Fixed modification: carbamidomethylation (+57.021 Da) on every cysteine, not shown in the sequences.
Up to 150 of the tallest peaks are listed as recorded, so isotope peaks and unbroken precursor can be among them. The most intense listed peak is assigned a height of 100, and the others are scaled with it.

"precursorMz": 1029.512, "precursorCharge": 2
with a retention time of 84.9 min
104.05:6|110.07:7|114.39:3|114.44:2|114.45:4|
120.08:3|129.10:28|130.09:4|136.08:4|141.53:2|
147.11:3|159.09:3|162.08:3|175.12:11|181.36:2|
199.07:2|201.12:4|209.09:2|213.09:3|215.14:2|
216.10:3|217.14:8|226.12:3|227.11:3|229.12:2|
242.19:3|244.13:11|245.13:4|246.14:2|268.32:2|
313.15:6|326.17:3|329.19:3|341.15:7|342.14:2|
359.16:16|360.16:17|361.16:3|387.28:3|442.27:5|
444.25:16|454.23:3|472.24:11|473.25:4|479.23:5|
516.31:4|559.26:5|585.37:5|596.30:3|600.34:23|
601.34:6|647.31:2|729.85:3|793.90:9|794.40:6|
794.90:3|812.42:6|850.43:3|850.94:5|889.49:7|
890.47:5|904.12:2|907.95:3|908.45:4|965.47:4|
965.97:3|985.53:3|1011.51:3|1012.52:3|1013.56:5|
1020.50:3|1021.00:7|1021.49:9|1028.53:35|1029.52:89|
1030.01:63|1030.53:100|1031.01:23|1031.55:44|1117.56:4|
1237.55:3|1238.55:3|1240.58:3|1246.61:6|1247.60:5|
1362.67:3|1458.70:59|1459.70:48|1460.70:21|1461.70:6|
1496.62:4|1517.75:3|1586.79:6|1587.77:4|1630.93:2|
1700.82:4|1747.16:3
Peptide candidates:
#1 KDDIKPDENNPFEEIVR 0.99
Modifications: none | Calculated monoisotopic mass: 2057.0065 Da | Explained intensity: 39% | Cleavages seen: 11 of 16 | From protein: Nucleoporin NSP1 (NSP1, A0A1D8PGV7) | Residues: 668-684 | Stretches of unproven order: P6-D7, P11-E13, I15-V16
Fragment ions:
1458.70: y12
1459.70: y12+i
600.34: b5
1460.70: y12+2i
359.16: b3
444.25: a4
244.13: b2
472.24: b4
175.12: y1
793.90: y13²⁺
341.15: b3-H2O
889.49: y7
1021.00: precursor-NH3²⁺
1246.61: y10
1461.70: y12+3i
794.40: y13²⁺+i
1586.79: y13
812.42: b7
601.34: b5+i
1247.60: y10+i
245.13: b2+i
516.31: y4
1117.56: y9
201.12: DI-CO internal
473.25: b4+i
908.45: y15²⁺+i
965.47: y16²⁺
729.85: y12²⁺
965.97: y16²⁺+i
850.43: y14²⁺
794.90: y13²⁺+2i
227.11: b2-NH3
120.08: imm F
213.09: PD internal
242.19: IK internal
907.95: y15²⁺
387.28: y3
1020.50: precursor-H2O²⁺
226.12: b2-H2O
985.53: y8-H2O
454.23: b4-H2O
229.12: DI internal
342.14: b3-NH3

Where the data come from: The sample derives from Candida albicans. Conditions of this sample: material: isolated mitochondria; extract: FASP trypsin digest. Digestion protease: trypsin. How were the spectra acquired? On LTQ Orbitrap Elite, using HCD.